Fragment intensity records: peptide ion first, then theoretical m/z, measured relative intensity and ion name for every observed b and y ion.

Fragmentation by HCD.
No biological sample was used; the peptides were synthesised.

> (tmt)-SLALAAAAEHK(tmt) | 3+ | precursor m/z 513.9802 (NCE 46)
[926.526:10] y7
[898.556:20] b8
[855.489:20] y6
[827.519:70] b7
[784.451:40] y5
[756.482:230] b6
[713.414:70] y4
[685.445:600] b5
[642.377:80] y3
[614.407:850] b4
[513.335:290] y2
[501.323:1000] b3
[430.286:330] b2
[376.276:660] y1
[357.211:30] y4^2
[321.692:10] y3^2
[317.202:180] b1
[257.171:280] y2^2

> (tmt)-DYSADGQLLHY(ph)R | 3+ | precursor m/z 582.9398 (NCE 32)
[1192.605:50] b9
[1081.483:30] y8
[1079.521:160] b8
[966.456:570] y7
[838.378:250] b6
[781.376:890] y5
[701.811:30] y11^2
[668.292:840] y4
[666.330:440] b4
[665.335:40] b10^2
[620.280:20] y10^2
[595.292:300] b3
[576.763:20] y9^2
[555.208:1000] y3
[541.245:60] y8^2
[508.260:110] b2
[483.731:420] y7^2
[455.221:20] y6^2
[418.149:290] y2
[391.191:320] y5^2
[345.197:70] b1
[334.649:290] y4^2
[278.107:380] y3^2
[175.119:130] y1

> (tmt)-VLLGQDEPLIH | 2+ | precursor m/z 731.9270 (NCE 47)
[984.556:120] b7
[855.514:390] b6
[740.487:100] b5
[612.428:190] b4
[555.407:400] b3
[479.298:10] y4
[442.323:630] b2
[329.239:560] b1
[269.161:120] y2
[156.077:1000] y1

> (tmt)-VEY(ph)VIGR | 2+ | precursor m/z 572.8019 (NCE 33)
[913.463:170] b5
[816.365:90] y6
[800.379:380] b4
[701.311:220] b3
[687.323:90] y5
[458.281:320] b2
[444.293:50] y4
[345.224:100] y3
[329.239:380] b1
[232.140:1000] y2
[175.119:760] y1

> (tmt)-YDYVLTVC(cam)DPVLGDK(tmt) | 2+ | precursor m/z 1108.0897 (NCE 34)
[1707.919:10] y13
[1667.855:10] b12
[1554.771:10] b11
[1544.856:10] y12
[1445.787:70] y11
[1358.650:220] b9
[1332.703:80] y10
[1243.623:30] b8
[1231.655:80] y9
[1132.587:140] y8
[1083.592:80] b7
[984.524:180] b6
[972.556:70] y7
[883.476:340] b5
[857.529:1000] y6
[770.392:500] b4
[760.477:20] y5
[671.324:420] b3
[661.408:250] y4
[548.324:370] y3
[508.260:680] b2
[491.303:100] y2
[393.234:150] b1
[376.276:760] y1

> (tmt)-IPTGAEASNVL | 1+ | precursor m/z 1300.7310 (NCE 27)
[1169.636:520] b10
[1070.568:270] b9
[958.484:1000] y10
[956.525:160] b8
[869.493:220] b7
[798.456:260] b6
[669.413:130] b5
[598.376:40] b4
[541.355:90] b3
[440.307:20] b2
[343.254:470] b1